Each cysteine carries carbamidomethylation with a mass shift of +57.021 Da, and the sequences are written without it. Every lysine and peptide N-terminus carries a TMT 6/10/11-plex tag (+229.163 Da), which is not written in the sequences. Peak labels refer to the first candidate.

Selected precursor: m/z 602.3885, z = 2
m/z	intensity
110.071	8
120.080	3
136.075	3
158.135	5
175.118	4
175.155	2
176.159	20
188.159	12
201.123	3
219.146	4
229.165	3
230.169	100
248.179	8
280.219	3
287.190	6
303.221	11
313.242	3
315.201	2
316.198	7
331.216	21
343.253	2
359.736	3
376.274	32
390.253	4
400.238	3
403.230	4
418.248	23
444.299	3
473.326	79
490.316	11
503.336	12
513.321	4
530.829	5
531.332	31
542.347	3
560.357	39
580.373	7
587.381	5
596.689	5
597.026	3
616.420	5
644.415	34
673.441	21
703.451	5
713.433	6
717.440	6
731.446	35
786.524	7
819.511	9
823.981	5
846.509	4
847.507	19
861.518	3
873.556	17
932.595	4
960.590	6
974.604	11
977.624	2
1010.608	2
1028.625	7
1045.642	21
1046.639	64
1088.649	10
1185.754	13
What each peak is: 376.274 [y1], 473.326 [y2], 560.357 [y3], 673.441 [y4], 786.524 [y5], 873.556 [y6], 331.216 [b1], 418.248 [b2], 531.332 [b3], 644.415 [b4], 731.446 [b5], 542.347 [y3-18], 400.238 [b2-18], 513.321 [b3-18], 713.433 [b5-18], 303.221 [a1], 390.253 [a2], 503.336 [a3], 616.420 [a4], 703.451 [a5], 201.123 [internal SL], 230.169 [tag ion]
Putative peptide: TSLLSPK - 0.99
PTMs: only the fixed ones
Elemental formula: C49[13C]8H100N10[15N]2O15
Theoretical neutral mass: 1202.7640 Da
Mass error: -1.3 ppm
Protein: Vacuolar protein sorting-associated protein 35 (NEMVEDRAFT_v1g161846, A7RRD4)
Position in protein: 26-32
Protein's organism: Nematostella vectensis
Neutral mass: 1202.762 Da

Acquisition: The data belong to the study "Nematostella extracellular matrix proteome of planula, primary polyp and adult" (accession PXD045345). Organism(s): Nematostella vectensis. Sample details: material: decellularized mesoglea (extracellular matrix). enzyme=trypsin. Measured on Q Exactive.